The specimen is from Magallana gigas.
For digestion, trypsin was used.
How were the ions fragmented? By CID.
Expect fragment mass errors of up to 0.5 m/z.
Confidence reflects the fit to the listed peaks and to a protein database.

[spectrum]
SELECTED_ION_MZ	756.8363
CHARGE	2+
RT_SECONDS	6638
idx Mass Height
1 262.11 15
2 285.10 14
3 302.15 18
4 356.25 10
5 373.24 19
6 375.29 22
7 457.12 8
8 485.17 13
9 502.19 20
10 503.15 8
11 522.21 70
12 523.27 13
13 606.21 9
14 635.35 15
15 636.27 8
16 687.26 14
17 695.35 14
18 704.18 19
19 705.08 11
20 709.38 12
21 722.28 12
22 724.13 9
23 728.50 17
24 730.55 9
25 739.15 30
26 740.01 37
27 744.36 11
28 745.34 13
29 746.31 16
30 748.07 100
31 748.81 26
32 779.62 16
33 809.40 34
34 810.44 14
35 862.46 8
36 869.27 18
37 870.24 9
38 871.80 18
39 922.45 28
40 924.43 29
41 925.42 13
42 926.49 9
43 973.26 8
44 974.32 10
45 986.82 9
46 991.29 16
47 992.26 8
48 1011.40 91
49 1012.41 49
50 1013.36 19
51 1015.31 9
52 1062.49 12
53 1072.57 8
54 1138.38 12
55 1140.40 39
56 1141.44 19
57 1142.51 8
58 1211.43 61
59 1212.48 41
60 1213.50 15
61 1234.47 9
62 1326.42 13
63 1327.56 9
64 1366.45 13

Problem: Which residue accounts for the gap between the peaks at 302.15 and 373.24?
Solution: Here the gap is 71.09, a match for alanine (A) with its residue mass of 71.04.

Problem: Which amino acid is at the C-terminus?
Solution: It is lysine (K).

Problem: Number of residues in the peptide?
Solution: 12 residues long.

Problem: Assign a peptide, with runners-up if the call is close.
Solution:
1. WDAESDC(pam)IFLDK | 90%

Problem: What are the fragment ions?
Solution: {"748.07": "precursor-H2O 2+", "1011.40": "y8", "522.21": "y4", "1211.43": "y10", "1012.41": "y8 iso1", "1212.48": "y10 iso1", "1140.40": "y9", "809.40": "y6", "924.43": "y7", "375.29": "y3", "502.19": "b4", "1141.44": "y9 iso1", "373.24": "b3", "704.18": "b6", "302.15": "b2", "991.29": "b8", "635.35": "y5", "262.11": "y2", "810.44": "y6 iso1", "523.27": "y4 iso1", "925.42": "y7 iso1", "1366.45": "b11", "1326.42": "y11", "1138.38": "b9", "705.08": "b6 iso1", "1327.56": "y11 iso1", "606.21": "y10 2+", "636.27": "y5 iso1", "503.15": "b4 iso1", "992.26": "b8 iso1", "973.26": "b8-H2O"}

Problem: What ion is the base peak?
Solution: At m/z 748.07 the ion is precursor-H2O 2+, which denotes the whole peptide after loss of water.

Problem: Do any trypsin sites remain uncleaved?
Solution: Missed cleavages: none.

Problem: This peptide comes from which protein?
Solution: Annexin (CGI_10019493, K1RTF1), residues 259 to 270 (other genes whose proteins hold it: 3).

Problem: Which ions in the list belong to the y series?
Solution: y2, y3, y4, y5, y6, y7, y8, y9, y10 and y11.